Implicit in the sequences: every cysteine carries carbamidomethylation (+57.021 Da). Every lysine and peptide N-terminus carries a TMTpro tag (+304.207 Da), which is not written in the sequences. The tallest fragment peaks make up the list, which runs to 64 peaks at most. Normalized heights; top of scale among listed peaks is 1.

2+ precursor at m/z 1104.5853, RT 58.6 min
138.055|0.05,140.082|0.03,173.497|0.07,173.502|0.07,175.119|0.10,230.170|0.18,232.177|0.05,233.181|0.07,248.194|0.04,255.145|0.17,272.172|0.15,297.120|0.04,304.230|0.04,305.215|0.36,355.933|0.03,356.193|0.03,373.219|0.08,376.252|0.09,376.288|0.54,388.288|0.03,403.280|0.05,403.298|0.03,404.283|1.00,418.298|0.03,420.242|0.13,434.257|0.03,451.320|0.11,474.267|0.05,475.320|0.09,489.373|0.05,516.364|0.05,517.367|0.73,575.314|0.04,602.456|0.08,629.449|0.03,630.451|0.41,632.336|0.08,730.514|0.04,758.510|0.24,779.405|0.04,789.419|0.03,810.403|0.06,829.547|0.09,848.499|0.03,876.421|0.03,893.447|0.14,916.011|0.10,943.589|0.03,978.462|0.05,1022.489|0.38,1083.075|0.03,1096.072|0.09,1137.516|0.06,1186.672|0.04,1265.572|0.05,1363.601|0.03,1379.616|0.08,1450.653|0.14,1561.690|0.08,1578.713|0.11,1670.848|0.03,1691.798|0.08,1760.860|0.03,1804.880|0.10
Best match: VLIQANQDENFGTTTPR (0.99)
Modifications: only the fixed ones; Elemental formula: C89[13C]7H155N25[15N]2O32; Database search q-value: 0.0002; Source protein: Nuclear pore complex protein Nup107 (Nup107, P52590); Position in protein: 32-48; Organism: Rattus norvegicus; Observed mass: 2207.156 Da
Assignments:
- 404.283: b1
- 517.367: b2
- 376.288: a1
- 630.451: b3
- 1022.489: y9
- 305.215: cleaved tag
- 758.510: b4
- 255.145: y2-17
- 272.172: y2
- 893.447: y8
- 1450.653: y13
- 1578.713: y14
- 175.119: y1
- 1804.880: y16
- 1096.072: parent-17(2+)
- 829.547: b5
- 602.456: a3
- 1691.798: y15
- 1379.616: y12
- 373.219: y3
- 632.336: y6
- 1561.690: y14-17
- 1137.516: y10
- 474.267: y4
- 489.373: a2
- 1265.572: y11
- 779.405: y7
- 1186.672: b8
- 730.514: a4
- 575.314: y5
- 876.421: y8-17
- 943.589: b6
- 356.193: y3-17

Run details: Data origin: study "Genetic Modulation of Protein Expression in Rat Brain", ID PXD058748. Derived from Rattus norvegicus. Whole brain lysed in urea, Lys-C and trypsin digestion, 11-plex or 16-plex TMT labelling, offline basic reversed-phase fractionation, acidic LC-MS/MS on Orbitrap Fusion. Enzymatic digestion was performed using trypsin. These are HCD spectra acquired on Orbitrap Fusion.